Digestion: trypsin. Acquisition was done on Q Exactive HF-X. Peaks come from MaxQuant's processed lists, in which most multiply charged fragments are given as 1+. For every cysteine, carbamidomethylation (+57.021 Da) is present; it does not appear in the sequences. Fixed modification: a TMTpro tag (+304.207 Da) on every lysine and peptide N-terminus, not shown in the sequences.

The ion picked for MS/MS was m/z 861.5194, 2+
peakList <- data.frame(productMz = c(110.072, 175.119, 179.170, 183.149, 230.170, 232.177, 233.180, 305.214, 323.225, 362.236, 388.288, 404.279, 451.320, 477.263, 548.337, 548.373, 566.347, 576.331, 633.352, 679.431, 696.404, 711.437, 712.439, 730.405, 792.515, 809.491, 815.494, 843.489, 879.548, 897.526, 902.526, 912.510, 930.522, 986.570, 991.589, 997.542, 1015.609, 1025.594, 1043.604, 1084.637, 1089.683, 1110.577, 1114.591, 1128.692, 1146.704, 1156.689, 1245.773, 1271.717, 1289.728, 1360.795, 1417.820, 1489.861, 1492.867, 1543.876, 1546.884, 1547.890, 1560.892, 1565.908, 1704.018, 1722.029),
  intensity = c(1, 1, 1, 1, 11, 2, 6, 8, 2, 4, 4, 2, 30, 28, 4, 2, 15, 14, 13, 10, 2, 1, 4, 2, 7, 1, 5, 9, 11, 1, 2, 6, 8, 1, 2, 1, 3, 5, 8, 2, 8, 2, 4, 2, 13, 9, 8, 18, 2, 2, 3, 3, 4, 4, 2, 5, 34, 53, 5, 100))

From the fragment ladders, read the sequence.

Precursor (2+) at m/z 861.5194: neutral mass 1721.024 Da.

y ladder, read from the C-terminal end, beginning with water plus a proton (19.018):
y1 451.320: +432.302 = K(+304.21)
y2 566.347: +115.027 = D
y3 679.431: +113.084 = L/I
y4 792.515: +113.084 = L/I
y5 879.548: +87.033 = S
y7 1089.683: +210.135 = maybe L/I + P; order not shown
y8 1146.704: +57.021 = G
y9 1245.773: +99.069 = V
y10 1360.795: +115.022 = D
Final y -> MH+: 361.24 = G with the terminal +304.21

b series | from N-terminus | start H+ (1.007):
b1 362.236: +361.229 = G with the terminal +304.21
b2 477.263: +115.027 = D
b3 576.331: +99.068 = V
b4 633.352: +57.021 = G
b5 730.405: +97.053 = P
b6 843.489: +113.084 = L/I
b7 930.522: +87.033 = S
b8 1043.604: +113.082 = L/I
b9 1156.689: +113.085 = L/I
b10 1271.717: +115.028 = D
From the last b ion to the whole peptide (MH+, less water): 432.30 = K(+304.21)

Answer: the peptide is GDVGPLSLIDK, with calculated mass 1721.022 Da. The steps do not tell L from I, so the letters chosen there are not shown by the ladders.

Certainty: 0.99
Identified fragments:
mz,ion
305.214,cleaved tag
362.236,b(1)
451.320,y(1)
477.263,b(2)
548.337,a(3)
566.347,y(2)
576.331,b(3)
633.352,b(4)
679.431,y(3)
730.405,b(5)
792.515,y(4)
815.494,a(6)
843.489,b(6)
879.548,y(5)
902.526,a(7)
912.510,b(7)-H2O
930.522,b(7)
1015.609,a(8)
1025.594,b(8)-H2O
1043.604,b(8)
1089.683,y(7)
1128.692,y(8)-H2O
1146.704,y(8)
1156.689,b(9)
1245.773,y(9)
1271.717,b(10)
1360.795,y(10)
1722.029,p